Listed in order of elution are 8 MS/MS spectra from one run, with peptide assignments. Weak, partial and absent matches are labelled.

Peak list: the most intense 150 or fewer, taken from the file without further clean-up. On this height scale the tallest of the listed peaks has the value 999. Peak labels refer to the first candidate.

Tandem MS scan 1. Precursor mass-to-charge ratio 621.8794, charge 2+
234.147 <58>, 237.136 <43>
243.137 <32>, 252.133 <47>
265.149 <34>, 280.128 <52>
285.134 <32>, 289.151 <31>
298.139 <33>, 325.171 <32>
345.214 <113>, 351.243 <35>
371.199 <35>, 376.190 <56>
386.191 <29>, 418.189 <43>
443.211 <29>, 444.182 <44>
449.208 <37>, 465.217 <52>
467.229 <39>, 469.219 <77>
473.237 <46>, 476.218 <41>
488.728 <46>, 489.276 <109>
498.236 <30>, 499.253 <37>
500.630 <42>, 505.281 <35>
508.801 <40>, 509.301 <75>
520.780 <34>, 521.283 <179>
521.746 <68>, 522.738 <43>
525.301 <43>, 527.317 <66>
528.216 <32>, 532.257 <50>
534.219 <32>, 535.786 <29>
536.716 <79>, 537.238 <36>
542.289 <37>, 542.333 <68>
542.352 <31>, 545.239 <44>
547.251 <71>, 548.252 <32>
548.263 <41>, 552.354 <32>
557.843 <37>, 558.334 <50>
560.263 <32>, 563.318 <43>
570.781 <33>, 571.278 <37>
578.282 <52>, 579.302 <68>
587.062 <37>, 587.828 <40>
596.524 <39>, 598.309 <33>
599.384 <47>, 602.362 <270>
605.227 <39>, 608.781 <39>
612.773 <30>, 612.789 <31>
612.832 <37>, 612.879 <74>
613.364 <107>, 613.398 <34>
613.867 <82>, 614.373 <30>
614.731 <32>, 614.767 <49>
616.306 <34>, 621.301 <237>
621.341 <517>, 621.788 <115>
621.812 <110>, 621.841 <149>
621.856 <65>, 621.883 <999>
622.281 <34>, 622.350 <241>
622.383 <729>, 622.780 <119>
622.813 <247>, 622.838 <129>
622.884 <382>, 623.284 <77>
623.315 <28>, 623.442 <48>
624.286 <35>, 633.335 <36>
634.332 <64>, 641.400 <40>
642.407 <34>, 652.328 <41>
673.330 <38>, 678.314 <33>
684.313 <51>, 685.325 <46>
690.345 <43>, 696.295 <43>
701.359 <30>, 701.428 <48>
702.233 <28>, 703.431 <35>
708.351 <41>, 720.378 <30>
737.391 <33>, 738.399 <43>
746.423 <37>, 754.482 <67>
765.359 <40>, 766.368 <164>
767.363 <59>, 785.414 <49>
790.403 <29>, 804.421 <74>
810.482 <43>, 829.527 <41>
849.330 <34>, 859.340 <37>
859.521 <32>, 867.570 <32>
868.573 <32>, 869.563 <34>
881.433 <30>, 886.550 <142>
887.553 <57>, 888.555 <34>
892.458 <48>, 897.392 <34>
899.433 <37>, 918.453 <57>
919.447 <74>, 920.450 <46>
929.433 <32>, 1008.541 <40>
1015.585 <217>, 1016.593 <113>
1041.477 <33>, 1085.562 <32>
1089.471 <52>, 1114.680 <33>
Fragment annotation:
376.190 → y3
489.276 → y4
525.301 → b4-NH3
527.317 → internal-EK[Carbamidomethyl]VL
542.333 → b4
557.843 → y9^2
602.362 → y5
612.879 → prec-H2O^2
613.364 → prec-NH3^2
613.867 → prec-NH3^2 13C
614.373 → prec-NH3^2 13C2
621.883 → prec^2
622.383 → prec^2 13C
641.400 → b5
642.407 → b5 13C
701.428 → y6
754.482 → b6
867.570 → b7
868.573 → b7 13C
886.550 → y7
887.553 → y7 13C
888.555 → y7 13C2
1015.585 → y8
1016.593 → y8 13C
1114.680 → y9
Best candidate: KVEK[Carbamidomethyl]VLISNR
Probability correct: 70%
Precursor neutral mass: 1241.744 Da

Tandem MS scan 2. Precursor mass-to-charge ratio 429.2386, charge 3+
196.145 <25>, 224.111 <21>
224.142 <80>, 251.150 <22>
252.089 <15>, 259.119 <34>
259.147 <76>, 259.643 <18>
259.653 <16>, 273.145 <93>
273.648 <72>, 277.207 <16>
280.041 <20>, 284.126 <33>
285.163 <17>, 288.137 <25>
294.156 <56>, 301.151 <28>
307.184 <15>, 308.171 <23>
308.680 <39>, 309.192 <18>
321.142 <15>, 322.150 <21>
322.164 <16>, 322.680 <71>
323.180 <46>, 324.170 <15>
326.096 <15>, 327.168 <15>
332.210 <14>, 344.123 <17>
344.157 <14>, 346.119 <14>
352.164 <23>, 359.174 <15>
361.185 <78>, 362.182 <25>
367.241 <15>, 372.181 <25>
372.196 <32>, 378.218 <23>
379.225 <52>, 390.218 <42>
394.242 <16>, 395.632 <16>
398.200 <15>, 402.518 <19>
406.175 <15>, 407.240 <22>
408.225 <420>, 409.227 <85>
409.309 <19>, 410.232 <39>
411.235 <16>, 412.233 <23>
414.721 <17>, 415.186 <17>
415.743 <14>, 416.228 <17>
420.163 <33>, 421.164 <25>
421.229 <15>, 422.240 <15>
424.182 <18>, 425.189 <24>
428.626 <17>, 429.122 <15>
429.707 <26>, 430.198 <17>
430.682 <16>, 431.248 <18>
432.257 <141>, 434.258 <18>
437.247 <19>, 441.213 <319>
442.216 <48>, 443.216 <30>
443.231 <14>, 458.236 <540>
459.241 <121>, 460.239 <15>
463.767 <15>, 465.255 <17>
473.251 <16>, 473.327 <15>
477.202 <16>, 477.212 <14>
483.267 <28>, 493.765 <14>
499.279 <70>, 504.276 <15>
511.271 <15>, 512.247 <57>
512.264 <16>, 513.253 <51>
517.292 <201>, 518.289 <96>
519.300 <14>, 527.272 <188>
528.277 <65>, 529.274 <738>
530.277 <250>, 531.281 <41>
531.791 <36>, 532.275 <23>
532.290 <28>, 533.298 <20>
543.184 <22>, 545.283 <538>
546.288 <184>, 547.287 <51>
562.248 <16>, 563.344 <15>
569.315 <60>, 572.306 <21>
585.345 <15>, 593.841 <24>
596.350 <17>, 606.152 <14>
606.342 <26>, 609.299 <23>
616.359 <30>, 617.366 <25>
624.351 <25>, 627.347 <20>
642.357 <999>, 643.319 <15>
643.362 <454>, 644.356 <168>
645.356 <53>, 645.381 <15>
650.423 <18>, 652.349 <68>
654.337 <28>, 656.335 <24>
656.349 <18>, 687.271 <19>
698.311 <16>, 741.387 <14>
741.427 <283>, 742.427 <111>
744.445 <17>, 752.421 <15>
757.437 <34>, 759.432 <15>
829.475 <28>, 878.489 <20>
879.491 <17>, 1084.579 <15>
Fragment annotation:
224.142 → b2-H2O
273.145 → b5^2
284.126 → internal-PGE
322.680 → b6^2
323.180 → b6^2 13C
344.157 → y3-NH3
361.185 → y3
379.225 → b7^2
390.218 → b4-H2O
408.225 → b4
409.227 → b4 13C
410.232 → b4 13C2
411.235 → b4 13C3
441.213 → y4-NH3
442.216 → y4-NH3 13C
443.216 → y4-NH3 13C2
458.236 → y4
459.241 → y4 13C
465.255 → y9-H2O^2
483.267 → b10-NH3^2
511.271 → y5-H2O
512.247 → y5-NH3
517.292 → a5
527.272 → b5-H2O
528.277 → b5-H2O 13C
529.274 → y5
530.277 → y5 13C
531.281 → y5 13C2
532.290 → y5 13C3
545.283 → b5
546.288 → b5 13C
547.287 → b5 13C2
616.359 → a6
617.366 → a6 13C
624.351 → y6-H2O
642.357 → y6
643.362 → y6 13C
644.356 → b6
645.356 → b6 13C
741.427 → y7
742.427 → y7 13C
757.437 → b7
878.489 → y8
879.491 → y8 13C
Best candidate: QLPS[Dehydrated]HVLAPGER
Probability correct: 30%
Precursor neutral mass: 1284.694 Da

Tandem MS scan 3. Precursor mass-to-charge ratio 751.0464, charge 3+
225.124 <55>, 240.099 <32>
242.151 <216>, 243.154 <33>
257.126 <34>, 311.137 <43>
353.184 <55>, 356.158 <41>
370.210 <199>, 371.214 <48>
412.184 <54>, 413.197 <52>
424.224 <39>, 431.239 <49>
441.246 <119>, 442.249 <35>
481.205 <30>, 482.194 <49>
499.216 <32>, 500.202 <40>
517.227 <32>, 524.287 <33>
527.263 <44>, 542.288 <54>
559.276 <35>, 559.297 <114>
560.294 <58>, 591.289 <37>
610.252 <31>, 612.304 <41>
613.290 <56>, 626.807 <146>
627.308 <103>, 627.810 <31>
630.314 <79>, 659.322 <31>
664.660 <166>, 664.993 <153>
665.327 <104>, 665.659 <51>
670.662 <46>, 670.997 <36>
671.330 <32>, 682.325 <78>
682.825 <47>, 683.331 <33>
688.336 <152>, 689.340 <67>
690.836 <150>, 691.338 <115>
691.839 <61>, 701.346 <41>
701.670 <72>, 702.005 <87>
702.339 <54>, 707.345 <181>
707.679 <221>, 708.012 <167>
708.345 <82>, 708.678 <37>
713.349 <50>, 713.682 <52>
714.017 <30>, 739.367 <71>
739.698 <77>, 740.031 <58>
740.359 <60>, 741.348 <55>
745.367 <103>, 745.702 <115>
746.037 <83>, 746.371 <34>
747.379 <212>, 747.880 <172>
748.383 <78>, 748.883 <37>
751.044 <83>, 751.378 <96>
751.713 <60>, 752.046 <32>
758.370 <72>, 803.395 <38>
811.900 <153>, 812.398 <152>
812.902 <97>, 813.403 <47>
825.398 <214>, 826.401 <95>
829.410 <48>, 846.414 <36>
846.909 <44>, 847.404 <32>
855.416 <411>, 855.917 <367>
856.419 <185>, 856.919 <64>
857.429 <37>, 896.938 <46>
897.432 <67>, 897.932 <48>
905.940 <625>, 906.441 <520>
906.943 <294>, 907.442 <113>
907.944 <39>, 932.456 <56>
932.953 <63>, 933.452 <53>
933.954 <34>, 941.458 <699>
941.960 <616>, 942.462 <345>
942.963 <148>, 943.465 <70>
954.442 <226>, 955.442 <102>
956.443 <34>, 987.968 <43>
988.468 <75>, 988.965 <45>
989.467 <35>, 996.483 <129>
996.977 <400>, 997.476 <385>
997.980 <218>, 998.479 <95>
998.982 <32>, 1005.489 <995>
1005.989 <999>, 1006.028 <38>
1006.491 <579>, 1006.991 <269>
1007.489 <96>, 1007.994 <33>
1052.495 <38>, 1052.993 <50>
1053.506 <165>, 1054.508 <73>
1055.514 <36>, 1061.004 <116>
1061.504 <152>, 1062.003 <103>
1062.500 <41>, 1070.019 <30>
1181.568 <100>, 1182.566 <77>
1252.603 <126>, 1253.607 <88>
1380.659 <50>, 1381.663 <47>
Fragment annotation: nothing assigned
Best candidate: no confident match
Precursor neutral mass: 2250.117 Da

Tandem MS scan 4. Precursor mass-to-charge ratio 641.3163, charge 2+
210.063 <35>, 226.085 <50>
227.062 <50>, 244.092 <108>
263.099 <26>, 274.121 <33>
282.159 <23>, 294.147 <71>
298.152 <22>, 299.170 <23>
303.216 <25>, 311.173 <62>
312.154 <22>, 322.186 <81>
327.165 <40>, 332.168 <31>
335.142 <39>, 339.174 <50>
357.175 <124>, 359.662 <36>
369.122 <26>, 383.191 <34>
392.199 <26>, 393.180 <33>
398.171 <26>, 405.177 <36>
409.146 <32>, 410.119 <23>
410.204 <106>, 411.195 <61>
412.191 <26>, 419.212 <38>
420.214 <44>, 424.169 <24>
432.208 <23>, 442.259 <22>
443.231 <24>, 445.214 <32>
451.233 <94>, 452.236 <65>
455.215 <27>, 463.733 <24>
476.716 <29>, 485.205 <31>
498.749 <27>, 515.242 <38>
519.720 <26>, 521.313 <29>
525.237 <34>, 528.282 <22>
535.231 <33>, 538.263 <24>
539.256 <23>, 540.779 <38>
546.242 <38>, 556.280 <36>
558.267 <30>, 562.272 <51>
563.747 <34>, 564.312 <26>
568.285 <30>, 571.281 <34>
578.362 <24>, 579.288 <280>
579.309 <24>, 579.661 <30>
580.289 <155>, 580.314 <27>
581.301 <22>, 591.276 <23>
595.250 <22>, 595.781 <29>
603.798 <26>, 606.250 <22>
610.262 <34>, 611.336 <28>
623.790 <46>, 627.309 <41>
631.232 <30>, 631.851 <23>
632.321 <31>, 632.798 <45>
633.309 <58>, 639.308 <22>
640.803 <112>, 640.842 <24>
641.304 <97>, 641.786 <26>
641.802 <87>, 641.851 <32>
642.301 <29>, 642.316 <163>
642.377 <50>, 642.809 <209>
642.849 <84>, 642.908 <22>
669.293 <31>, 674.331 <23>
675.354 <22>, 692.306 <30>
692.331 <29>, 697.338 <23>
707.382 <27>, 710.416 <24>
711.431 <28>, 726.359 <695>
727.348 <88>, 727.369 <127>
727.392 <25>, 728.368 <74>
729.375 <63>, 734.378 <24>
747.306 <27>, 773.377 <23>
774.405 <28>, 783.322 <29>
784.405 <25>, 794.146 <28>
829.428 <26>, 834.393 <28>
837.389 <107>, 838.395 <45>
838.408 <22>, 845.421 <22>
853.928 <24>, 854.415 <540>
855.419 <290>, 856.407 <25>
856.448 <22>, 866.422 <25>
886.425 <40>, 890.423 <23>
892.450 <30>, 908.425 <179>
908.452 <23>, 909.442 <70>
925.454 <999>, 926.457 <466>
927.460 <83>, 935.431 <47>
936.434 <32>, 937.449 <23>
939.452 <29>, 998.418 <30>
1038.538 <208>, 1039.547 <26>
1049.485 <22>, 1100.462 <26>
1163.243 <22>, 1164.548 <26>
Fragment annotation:
226.085 → b2-H2O
227.062 → b2-NH3
244.092 → b2
299.170 → internal-NIA
322.186 → y2
357.175 → b3
405.177 → internal-FQQ[Deamidated]
410.204 → b4-H2O
411.195 → b4-NH3
451.233 → y3
538.263 → b5-H2O
539.256 → b5-NH3
556.280 → b5
562.272 → y4-NH3
568.285 → y9-NH3^2
579.288 → y4
580.289 → y4 13C
632.321 → prec-H2O^2
632.798 → prec-NH3^2
726.359 → y5
727.369 → y5 13C
728.368 → y5 13C2
729.375 → y5 13C3
837.389 → y6-NH3
838.395 → y6-NH3 13C
854.415 → y6
855.419 → y6 13C
908.425 → y7-NH3
925.454 → y7
926.457 → y7 13C
927.460 → y7 13C2
1038.538 → y8
1039.547 → y8 13C
Best candidate: ENIAQFQQ[Deamidated]FR
Probability correct: 98%
Molecular formula: C57H84N16O18; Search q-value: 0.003; Precursor neutral mass: 1280.618 Da

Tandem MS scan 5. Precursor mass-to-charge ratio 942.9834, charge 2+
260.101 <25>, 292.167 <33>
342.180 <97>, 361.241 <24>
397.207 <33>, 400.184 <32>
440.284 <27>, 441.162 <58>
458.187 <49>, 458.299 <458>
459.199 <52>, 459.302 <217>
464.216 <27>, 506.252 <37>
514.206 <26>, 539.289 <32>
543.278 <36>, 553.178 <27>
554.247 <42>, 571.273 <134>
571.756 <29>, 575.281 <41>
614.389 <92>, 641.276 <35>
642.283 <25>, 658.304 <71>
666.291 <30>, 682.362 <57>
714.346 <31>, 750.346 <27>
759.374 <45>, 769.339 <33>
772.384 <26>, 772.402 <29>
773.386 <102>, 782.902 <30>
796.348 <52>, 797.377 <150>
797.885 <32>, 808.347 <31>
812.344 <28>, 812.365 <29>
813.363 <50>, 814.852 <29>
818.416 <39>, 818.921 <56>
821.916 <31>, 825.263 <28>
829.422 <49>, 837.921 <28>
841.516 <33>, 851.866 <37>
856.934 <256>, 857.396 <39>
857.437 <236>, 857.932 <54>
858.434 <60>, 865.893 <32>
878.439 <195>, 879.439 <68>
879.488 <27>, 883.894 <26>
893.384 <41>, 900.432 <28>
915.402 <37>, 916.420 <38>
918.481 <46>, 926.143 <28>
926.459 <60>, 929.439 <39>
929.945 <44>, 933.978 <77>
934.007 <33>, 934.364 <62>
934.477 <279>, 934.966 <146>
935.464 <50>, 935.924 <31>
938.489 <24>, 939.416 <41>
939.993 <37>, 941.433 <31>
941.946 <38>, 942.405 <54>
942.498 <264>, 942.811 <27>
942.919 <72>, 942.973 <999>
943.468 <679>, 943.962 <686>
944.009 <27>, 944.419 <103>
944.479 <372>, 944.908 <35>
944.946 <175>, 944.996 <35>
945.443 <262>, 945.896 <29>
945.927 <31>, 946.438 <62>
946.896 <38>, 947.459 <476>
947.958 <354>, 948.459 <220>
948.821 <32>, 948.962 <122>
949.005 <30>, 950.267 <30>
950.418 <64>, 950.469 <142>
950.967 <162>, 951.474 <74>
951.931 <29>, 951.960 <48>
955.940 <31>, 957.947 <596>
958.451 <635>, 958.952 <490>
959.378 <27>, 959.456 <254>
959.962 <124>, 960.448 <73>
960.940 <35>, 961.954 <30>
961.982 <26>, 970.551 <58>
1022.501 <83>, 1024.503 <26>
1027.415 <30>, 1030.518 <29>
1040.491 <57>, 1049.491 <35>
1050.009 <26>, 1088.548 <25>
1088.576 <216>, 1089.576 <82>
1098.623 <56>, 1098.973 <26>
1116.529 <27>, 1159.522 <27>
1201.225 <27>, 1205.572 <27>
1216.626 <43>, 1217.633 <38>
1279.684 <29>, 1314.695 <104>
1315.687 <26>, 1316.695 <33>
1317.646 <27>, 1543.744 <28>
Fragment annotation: nothing assigned
Best candidate: none found
Precursor neutral mass: 1883.952 Da

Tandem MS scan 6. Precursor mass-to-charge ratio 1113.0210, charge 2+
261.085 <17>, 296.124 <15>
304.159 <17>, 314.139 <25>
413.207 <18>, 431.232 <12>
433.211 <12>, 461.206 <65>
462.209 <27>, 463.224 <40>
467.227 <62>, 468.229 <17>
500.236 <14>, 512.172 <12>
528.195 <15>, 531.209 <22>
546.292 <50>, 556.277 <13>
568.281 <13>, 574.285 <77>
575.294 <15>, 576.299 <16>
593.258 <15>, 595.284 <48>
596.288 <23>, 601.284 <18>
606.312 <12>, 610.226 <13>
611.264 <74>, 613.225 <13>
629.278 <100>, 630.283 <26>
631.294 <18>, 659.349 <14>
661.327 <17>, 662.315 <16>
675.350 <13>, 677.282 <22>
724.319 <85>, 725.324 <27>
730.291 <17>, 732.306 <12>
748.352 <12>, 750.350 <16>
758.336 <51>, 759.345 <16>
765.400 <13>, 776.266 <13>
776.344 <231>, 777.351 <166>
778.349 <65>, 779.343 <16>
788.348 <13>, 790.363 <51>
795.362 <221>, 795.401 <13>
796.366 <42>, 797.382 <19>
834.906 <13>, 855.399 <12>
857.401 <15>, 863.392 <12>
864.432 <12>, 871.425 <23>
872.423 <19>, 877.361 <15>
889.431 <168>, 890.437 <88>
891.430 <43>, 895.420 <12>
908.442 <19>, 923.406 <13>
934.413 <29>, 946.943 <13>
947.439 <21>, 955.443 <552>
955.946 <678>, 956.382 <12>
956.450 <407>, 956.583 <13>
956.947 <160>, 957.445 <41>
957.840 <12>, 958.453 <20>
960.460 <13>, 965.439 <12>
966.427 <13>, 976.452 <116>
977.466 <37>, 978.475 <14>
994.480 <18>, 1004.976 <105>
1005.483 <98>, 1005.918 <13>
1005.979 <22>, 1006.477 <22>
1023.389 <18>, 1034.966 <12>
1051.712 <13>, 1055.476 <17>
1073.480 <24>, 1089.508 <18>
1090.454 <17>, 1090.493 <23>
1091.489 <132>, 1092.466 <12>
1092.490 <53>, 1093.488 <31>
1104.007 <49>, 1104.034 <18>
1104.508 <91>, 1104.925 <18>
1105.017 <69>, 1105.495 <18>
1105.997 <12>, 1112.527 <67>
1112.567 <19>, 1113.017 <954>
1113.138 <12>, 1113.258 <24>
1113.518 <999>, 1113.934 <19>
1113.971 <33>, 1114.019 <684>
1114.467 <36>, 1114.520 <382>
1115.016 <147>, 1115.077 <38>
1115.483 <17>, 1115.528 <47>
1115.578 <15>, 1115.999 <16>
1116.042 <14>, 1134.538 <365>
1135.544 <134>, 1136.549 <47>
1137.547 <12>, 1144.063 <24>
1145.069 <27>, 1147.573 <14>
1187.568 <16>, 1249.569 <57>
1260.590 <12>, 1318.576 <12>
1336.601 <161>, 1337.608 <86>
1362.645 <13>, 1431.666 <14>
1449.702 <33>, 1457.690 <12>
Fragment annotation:
304.159 → y2
467.227 → y3
468.229 → y3 13C
595.284 → y4
596.288 → y4 13C
724.319 → y5
725.324 → y5 13C
790.363 → y13-NH3^2
795.362 → y6
796.366 → y6 13C
863.392 → y14^2
908.442 → y7
1089.508 → b10
1134.538 → y9
1135.544 → y9 13C
1136.549 → y9 13C2
1137.547 → y9 13C3
1249.569 → y10
1318.576 → y11-H2O
1336.601 → y11
1337.608 → y11 13C
1431.666 → y12-H2O
1449.702 → y12
Best candidate: AEVPTEFLSDPEIAEQYER with an M+2 precursor
Probability correct: 90%
Molecular formula: C98H147N23O36; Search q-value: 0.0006; Precursor neutral mass: 2224.027 Da (M+2 peak)

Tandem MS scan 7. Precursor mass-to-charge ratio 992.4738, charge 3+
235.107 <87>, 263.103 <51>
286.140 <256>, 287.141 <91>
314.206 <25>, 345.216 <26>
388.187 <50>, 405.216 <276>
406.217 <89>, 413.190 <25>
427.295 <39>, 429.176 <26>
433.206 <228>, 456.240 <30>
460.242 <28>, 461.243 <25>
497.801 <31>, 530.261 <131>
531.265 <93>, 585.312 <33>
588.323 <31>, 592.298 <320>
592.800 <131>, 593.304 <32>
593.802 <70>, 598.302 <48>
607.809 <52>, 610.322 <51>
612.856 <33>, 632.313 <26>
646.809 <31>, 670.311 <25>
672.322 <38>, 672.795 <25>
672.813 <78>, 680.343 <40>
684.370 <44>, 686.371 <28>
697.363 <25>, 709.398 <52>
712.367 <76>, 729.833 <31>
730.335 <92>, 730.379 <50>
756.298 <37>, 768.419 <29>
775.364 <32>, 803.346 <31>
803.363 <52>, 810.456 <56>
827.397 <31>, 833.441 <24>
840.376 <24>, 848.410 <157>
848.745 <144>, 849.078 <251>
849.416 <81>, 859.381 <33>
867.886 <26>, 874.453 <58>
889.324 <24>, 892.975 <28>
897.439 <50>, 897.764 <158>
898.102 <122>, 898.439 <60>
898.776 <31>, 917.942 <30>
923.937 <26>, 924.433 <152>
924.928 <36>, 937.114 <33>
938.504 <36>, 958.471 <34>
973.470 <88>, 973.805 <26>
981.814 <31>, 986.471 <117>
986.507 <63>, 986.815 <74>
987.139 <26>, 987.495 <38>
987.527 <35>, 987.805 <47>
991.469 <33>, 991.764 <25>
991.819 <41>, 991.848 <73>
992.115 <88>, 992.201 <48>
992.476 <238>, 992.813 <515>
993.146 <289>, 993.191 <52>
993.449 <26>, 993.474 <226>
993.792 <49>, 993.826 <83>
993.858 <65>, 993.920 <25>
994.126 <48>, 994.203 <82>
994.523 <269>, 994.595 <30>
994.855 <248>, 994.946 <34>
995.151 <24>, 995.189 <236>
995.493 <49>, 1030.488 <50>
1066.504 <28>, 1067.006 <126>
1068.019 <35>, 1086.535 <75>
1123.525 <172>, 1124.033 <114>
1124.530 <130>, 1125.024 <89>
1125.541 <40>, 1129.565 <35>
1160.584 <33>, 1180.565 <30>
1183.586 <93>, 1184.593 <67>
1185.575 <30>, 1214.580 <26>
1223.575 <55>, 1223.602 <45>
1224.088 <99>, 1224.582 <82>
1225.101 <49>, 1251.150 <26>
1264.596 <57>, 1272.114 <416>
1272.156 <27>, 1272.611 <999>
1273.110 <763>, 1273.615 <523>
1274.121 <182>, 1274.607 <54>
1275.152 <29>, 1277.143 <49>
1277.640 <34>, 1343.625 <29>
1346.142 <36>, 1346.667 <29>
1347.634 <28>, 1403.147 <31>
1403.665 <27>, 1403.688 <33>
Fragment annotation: nothing assigned
Best candidate: no peptide assigned
Precursor neutral mass: 2974.400 Da

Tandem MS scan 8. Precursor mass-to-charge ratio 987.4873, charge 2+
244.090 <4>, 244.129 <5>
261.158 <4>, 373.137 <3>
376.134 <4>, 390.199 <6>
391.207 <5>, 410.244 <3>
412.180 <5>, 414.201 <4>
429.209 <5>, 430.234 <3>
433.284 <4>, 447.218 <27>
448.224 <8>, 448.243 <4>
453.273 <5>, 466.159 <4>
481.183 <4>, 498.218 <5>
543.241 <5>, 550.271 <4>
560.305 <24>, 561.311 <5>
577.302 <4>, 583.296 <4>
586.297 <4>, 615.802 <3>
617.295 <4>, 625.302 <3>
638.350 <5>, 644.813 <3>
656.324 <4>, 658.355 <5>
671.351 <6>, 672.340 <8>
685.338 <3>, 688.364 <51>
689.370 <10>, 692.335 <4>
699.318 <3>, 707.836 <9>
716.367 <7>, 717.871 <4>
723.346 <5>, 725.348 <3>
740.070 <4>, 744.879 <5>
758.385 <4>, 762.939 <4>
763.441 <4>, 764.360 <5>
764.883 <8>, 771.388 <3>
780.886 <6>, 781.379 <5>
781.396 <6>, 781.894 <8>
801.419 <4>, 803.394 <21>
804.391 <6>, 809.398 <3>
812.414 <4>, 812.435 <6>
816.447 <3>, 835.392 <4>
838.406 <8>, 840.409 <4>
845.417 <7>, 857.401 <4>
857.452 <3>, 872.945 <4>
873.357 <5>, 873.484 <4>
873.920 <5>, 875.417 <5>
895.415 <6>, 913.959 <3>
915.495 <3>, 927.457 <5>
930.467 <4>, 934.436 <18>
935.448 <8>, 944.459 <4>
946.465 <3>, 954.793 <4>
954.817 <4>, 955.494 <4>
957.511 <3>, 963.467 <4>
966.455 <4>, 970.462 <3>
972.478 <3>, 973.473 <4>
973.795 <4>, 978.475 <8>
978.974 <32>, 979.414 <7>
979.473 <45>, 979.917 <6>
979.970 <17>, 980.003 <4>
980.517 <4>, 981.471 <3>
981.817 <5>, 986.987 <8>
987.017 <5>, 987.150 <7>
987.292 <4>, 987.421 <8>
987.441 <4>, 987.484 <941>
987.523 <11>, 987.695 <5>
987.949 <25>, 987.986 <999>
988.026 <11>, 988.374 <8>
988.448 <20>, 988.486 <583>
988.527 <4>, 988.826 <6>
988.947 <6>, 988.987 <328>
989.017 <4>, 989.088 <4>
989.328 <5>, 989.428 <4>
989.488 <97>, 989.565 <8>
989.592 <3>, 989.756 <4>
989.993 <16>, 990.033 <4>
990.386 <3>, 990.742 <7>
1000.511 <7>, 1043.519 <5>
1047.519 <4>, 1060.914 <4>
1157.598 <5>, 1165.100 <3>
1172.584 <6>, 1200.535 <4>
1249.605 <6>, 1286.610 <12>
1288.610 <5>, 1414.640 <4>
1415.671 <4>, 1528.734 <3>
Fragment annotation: nothing assigned
Best candidate: no reliable match
Precursor neutral mass: 1972.960 Da

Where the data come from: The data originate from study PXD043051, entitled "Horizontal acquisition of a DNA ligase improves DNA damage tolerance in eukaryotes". This one is from Adineta vaga. Sample conditions: material: whole animal soluble protein extract. Enzyme used for proteolysis: trypsin. Acquisition was done on timsTOF Pro.